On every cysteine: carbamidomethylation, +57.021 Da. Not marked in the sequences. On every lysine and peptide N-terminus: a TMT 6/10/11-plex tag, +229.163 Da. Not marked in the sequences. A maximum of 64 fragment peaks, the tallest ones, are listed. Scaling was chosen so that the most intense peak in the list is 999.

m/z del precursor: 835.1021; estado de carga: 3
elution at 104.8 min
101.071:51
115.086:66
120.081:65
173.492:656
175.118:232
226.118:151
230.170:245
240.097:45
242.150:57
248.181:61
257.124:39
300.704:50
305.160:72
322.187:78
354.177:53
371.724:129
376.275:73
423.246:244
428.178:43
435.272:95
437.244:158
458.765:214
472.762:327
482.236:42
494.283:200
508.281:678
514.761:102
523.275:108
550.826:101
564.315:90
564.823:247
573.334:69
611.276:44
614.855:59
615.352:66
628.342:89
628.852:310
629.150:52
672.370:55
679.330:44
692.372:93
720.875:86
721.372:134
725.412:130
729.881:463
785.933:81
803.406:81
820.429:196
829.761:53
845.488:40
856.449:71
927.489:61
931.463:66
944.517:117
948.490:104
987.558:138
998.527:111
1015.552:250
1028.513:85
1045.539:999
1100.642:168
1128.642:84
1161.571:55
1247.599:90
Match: IRENMAALQSDPQQQELFR (high)
Calculated mass: 2502.2852 Da | Share of listed intensity explained: 76% | Bonds covered: 15 of 18 | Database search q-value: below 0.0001 | Taxon: Sus scrofa | Order not shown by the fragments: I1-N4
Peaks accounted for:
101.071 → Q immonium
120.081 → F immonium
175.118 → y(1)+
226.118 → int. PQ
230.170 → cleaved tag
242.150 → int. LQ
257.124 → int. QQ
305.160 → y(2)-NH3+
322.187 → y(2)+
354.177 → int. PQQ
371.724 → b(4)++
428.178 → int. QSDP
435.272 → y(3)+
437.244 → b(5)++
472.762 → b(6)++
482.236 → int. PQQQ
508.281 → b(7)++
514.761 → y(8)-NH3++
523.275 → y(8)++
564.315 → y(4)+
564.823 → b(8)++
611.276 → int. PQQQE
628.852 → b(9)++
672.370 → b(10)++
679.330 → y(11)-H2O++
692.372 → y(5)+
720.875 → b(11)-H2O++
721.372 → b(11)-NH3++
725.412 → b(4)-NH3+
729.881 → b(11)++
803.406 → y(6)-NH3+
820.429 → y(6)+
856.449 → b(5)-NH3+
927.489 → b(6)-NH3+
931.463 → y(7)-NH3+
944.517 → b(6)+
948.490 → y(7)+
987.558 → a(7)+
998.527 → b(7)-NH3+
1015.552 → b(7)+
1028.513 → y(8)-NH3+
1045.539 → y(8)+
1100.642 → a(8)+
1128.642 → b(8)+
1247.599 → y(10)+

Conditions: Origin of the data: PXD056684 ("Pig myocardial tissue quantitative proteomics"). Species: Sus scrofa domesticus. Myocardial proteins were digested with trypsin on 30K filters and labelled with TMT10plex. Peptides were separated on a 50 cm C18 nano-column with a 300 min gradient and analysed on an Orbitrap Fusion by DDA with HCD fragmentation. Enzyme: trypsin. Precursors were fragmented using HCD; instrument: Orbitrap Fusion.